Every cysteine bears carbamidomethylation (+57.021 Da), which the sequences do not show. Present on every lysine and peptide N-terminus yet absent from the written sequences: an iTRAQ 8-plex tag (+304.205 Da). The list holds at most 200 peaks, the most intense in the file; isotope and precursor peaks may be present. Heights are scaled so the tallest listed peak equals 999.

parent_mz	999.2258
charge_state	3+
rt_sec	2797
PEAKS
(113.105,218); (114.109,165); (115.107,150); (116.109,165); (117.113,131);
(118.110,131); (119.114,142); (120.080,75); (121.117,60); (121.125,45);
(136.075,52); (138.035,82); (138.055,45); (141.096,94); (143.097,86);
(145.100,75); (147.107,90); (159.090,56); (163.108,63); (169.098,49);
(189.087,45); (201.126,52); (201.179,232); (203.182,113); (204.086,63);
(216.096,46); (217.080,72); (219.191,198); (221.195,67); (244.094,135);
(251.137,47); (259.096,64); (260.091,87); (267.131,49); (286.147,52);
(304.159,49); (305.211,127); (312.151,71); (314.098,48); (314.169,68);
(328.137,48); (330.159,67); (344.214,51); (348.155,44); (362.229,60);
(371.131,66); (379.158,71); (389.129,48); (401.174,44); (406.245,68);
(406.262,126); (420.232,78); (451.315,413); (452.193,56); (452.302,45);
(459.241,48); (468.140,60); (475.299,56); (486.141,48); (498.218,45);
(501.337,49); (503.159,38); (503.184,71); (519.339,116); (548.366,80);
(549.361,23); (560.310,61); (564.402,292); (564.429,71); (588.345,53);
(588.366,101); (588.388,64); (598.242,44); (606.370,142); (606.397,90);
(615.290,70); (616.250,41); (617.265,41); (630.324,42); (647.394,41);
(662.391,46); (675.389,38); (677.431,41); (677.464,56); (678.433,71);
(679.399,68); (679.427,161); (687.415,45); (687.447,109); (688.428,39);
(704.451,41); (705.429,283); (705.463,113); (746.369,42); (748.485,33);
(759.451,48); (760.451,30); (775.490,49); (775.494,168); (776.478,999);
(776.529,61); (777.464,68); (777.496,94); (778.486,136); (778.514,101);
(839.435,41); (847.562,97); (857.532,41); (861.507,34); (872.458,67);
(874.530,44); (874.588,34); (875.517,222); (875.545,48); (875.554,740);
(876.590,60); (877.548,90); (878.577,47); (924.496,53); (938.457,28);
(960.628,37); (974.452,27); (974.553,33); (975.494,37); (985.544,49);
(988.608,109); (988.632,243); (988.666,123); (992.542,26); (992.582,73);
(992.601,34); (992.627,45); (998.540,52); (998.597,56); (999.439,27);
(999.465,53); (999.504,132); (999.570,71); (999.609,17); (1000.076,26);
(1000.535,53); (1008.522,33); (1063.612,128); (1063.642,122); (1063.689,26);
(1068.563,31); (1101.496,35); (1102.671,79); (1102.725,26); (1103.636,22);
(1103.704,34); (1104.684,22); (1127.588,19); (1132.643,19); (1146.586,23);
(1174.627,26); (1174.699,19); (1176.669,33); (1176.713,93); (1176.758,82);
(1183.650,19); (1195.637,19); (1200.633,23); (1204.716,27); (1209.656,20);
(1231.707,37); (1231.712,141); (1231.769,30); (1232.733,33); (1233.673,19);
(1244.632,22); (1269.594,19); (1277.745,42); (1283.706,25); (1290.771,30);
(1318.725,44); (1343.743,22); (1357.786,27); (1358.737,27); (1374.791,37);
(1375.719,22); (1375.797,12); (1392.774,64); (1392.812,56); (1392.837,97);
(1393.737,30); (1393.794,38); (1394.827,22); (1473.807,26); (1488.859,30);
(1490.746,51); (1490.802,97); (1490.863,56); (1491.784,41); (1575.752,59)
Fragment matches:
y1 +K 451.32
y2 +L 564.40
y3 +D 679.43
y4 +V 778.49
y5 +V 877.55
y6 +D 992.58
y7 +A 1063.64
y8 +I 1176.71
y9 +T 1277.75
b1 +T 406.26
b2 +L 519.34
b3 +S 606.37
b4 +V 705.43
b5 +A 776.48
b6 +V 875.55
b7 +I 988.63
b8 +N 1102.67
b9 +E 1231.71
b10 +S 1318.73
b12 +GD 1490.80
y3-NH3 662.39
y10-NH3 1374.79
b2-H2O 501.34
b3-H2O 588.37
b4-H2O 687.45
b6-H2O 857.53
b11-NH3 1358.74
a5 748.49
internal ES-CO 189.09
internal NT 216.10
internal ES 217.08
internal NE 244.09
internal DVV 314.17
internal ESGD 389.13
intact tag 305.21
tag reporter 113.11
tag reporter 114.11
tag reporter 115.11
tag reporter 116.11
tag reporter 117.11
tag reporter 118.11
tag reporter 119.11
tag reporter 121.12
y10-NH3 13C 1375.80
What it could be:
  TLSVAVINESGDINTIADVVDLK picked at isotope +1 (confidence 90%)
Modified residues: only the fixed ones
Theoretical neutral mass: 2993.6746 Da
Explained intensity: 44%
Precursor neutral mass: 2994.656 Da (M+1 peak)

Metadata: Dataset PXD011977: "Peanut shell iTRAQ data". This sample is of Arachis hypogaea origin. Recorded for this sample: run type: fraction series; material: shell; extract: high-pH reversed-phase peptide fraction; itraq channels: mixed treatment conditions. Enzyme: trypsin. Run on TripleTOF 5600.